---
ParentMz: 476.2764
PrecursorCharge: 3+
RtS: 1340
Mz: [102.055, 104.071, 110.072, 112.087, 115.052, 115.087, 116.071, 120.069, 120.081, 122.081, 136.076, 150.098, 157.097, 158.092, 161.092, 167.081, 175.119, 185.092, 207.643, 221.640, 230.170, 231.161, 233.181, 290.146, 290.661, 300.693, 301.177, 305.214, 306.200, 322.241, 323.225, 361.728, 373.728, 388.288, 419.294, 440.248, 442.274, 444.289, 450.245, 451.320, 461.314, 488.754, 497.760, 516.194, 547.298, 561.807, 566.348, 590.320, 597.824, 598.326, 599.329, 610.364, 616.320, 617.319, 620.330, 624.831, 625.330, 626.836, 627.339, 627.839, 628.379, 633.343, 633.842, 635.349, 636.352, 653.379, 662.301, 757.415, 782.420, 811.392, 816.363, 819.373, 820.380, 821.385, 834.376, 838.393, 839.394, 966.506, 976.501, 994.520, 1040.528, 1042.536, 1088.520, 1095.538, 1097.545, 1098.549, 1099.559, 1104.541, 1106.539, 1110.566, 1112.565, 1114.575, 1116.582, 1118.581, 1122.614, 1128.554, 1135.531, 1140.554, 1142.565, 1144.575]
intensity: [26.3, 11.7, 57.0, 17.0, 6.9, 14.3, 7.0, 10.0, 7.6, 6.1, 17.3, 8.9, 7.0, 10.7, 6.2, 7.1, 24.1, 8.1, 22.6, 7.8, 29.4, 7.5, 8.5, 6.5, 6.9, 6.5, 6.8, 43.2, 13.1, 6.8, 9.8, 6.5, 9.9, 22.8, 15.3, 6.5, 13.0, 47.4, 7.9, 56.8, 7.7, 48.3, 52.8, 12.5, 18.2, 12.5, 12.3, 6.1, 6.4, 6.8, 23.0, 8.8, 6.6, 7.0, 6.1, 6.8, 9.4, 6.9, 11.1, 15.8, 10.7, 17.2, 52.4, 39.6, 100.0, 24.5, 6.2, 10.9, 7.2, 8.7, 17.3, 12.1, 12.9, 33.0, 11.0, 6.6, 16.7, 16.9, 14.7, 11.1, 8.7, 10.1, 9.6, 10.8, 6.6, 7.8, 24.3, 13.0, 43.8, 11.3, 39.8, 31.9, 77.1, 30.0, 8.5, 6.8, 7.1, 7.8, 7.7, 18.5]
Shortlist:
1. [TMTpro]-RPSESDK[TMTpro] - high, 98%
Mods: a TMTpro tag on the N-terminus and a TMTpro tag on K7
Intensity explained: 24%
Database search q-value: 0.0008
Protein: A-kinase anchor protein 12 (AKAP12, Q02952)
Position in protein: 625-631
Species: Homo sapiens
Order not fixed by the main ion series: P2-S3
Peak identities: imm(E) (102.055), imm(R-NH3) (112.087), b1^2 (231.161), tag ion (305.214), y1 (451.320), b1 (461.314), b6^2 (488.754), y2 (566.348), b3-NH3 (628.379), y3-NH3 (636.352), y3 (653.379), b4-NH3 (757.415), y4 (782.420), y6 (966.506), b6 (976.501)

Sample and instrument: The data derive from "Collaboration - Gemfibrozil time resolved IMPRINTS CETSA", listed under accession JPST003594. Sample species: Homo sapiens. Experimental condition: strain: PC3; fraction: 7. Enzymatic digestion was performed using trypsin. Spectra from Q Exactive, fragmentation method HCD.